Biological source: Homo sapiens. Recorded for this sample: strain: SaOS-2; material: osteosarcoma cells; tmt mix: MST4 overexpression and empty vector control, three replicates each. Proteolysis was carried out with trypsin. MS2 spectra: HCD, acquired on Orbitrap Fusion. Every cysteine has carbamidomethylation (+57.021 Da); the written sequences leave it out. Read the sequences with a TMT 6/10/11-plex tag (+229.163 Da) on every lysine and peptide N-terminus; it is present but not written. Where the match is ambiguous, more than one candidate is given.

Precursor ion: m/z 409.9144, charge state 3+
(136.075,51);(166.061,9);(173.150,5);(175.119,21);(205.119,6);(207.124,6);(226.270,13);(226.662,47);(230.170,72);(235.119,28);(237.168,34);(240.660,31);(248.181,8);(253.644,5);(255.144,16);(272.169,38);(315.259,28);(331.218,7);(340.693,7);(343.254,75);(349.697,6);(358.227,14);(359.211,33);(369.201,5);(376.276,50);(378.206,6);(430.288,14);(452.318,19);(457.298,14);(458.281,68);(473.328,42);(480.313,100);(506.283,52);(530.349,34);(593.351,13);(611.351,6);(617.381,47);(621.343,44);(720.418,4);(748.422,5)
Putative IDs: {"IHMSGPK": "99%"}
PTMs: only the fixed ones
Formula: C49[13C]8H96N12[15N]2O13S
Calculated monoisotopic mass: 1226.7211 Da
Mass error: +0.2 ppm
Explained intensity: 52%
Protein: Neuroblast differentiation-associated protein AHNAK (AHNAK, Q09666)
Protein positions: 5028-5034
Taxon: Homo sapiens
Fragment assignments: 230.170 (cleaved tag), 237.168 (y2++), 240.660 (b2++), 315.259 (a1), 340.693 (b4-H2O++), 343.254 (b1), 349.697 (b4++), 369.201 (b5-H2O++), 376.276 (y1), 378.206 (b5++), 452.318 (a2), 473.328 (y2), 480.313 (b2), 530.349 (y3), 611.351 (b3), 617.381 (y4), 748.422 (y5)